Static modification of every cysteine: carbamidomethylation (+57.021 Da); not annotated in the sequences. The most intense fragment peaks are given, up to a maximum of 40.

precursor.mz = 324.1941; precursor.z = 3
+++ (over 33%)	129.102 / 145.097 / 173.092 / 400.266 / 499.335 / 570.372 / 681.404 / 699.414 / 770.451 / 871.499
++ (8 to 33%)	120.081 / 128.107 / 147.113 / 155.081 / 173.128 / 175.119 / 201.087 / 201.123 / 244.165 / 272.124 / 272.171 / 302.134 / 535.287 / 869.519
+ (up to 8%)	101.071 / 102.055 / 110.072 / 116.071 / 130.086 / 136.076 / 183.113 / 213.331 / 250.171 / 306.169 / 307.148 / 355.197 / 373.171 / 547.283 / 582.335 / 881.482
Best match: VTAEAVKPR
Conf.: very strong, 99%
Could also be: n/a
Mods: none
Elemental formula: C42H75N13O13
Precursor mass error: -0.3 ppm
Explained intensity: 67%
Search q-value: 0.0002
Protein match: Leucine-rich repeat-containing protein 42 (LRRC42, Q9Y546)
Residues: 317-325
Residues the ladder does not order: A3-E4
Assignments: 102.055 imm(E) | 145.097 int. TA-CO | 155.081 int. TA-H2O | 173.092 int. TA | 173.128 a2 | 175.119 y1 | 183.113 b2-H2O | 201.087 int. AE | 201.123 b2 | 244.165 a3 | 250.171 y4²⁺ | 272.124 int. AEA | 272.171 y2 | 302.134 int. TAE | 373.171 int. TAEA | 400.266 y3 | 499.335 y4 | 570.372 y5 | 770.451 y7 | 871.499 y8

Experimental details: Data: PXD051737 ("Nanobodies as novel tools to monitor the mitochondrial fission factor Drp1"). In terms of species, the sample is from Homo sapiens. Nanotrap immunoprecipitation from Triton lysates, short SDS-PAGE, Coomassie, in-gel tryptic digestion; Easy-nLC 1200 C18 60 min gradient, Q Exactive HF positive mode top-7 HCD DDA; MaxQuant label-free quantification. Experimental condition: strain: U2OS; material: cell lysate pull-down (bound fraction); extract: nanotrap immunoprecipitation. The digesting enzyme was trypsin. The mass spectrometer was Q Exactive HF. Multiply charged fragments may be listed at their singly charged m/z, since the data were charge-deconvoluted.